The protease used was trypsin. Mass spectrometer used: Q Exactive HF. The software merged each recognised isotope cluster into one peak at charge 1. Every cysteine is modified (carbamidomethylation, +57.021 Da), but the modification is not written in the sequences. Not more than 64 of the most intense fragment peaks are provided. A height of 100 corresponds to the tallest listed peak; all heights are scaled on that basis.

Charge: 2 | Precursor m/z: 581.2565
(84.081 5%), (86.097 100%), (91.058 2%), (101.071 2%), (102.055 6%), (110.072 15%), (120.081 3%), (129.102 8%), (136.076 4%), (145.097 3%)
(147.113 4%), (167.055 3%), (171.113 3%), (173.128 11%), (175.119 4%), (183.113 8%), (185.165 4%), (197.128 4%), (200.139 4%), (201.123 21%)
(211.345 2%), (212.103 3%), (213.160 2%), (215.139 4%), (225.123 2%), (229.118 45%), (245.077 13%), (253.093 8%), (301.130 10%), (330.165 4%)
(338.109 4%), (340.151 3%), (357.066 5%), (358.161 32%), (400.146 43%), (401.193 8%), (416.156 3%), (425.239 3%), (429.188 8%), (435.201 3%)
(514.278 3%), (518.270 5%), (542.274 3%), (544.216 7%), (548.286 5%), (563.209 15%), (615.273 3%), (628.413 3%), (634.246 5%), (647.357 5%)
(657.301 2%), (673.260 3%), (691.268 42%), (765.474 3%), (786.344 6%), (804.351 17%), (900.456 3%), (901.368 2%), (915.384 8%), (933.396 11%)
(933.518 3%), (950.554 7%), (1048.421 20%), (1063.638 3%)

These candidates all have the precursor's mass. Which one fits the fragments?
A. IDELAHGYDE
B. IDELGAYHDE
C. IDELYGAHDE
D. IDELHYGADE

Answer: B, IDELGAYHDE. Matched b and y ion counts: 7 for A, 9 for B, 7 for C and 6 for D.

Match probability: 0.99
Assigned peaks: L/I immonium (86.10) | E immonium (102.06) | H immonium (110.07) | Y immonium (136.08) | internal-LG (171.11) | a2 (201.12) | b2 (229.12) | y2-H2O (245.08) | internal-HD (253.09) | internal-YH (301.13) | a3 (330.17) | b3-H2O (340.15) | b3 (358.16) | y3 (400.15) | internal-YHD (416.16) | internal-GAYH (429.19) | y4 (563.21) | y5 (634.25) | y6-H2O (673.26) | y6 (691.27) | y7-H2O (786.34) | y7 (804.35) | y8-H2O (915.38) | y8 (933.40) | y9 (1048.42)